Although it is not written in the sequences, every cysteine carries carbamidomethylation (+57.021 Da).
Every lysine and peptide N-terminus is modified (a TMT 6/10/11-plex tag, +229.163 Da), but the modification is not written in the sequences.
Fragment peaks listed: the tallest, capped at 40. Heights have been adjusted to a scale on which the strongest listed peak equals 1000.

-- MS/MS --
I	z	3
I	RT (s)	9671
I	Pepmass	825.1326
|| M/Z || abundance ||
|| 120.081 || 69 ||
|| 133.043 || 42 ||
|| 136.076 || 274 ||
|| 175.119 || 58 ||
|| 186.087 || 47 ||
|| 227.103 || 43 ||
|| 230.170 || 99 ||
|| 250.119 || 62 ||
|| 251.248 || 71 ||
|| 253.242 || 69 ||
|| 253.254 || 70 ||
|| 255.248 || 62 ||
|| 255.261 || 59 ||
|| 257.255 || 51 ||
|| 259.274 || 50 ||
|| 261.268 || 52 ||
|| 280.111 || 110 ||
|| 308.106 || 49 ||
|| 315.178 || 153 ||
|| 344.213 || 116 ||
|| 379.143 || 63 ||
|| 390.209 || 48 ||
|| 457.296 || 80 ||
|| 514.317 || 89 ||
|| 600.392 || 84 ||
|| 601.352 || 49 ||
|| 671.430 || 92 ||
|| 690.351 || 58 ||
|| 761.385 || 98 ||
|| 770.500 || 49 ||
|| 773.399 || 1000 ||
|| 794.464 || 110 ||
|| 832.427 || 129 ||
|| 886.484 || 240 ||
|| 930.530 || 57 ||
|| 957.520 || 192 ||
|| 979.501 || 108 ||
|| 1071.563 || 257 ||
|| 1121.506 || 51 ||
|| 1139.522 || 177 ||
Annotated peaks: {"y5": 794.464, "b4": 600.392, "b5 +A": 671.430, "b6 +V": 770.500, "b7 +C": 930.530, "imm. C(cam)": 133.043, "imm. Y": 136.076, "cleaved tag": 230.170}
Best candidate: ASLVAVCVPDPEVLPSYAK (strong)
Molecular formula: C107[13C]8H187N23[15N]2O32S | Theoretical neutral mass: 2472.3704 Da | Precursor error: +2.3 ppm | Share of listed intensity explained: 17% | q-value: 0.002

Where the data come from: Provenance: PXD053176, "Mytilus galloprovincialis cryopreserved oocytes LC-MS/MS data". The sample material stems from Mytilus galloprovincialis. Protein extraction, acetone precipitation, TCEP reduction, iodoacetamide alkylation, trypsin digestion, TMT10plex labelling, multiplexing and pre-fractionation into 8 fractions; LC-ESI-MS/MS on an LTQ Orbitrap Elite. Recorded for this sample: material: oocytes; multiplexed conditions: seawater control, DMSO 1.5 M, ethylene glycol 1.5 M, each cryoprotectant with flash freezing or monitored slow freezing; fraction: 6. For digestion, trypsin was used. The instrument in this experiment was LTQ Orbitrap Elite.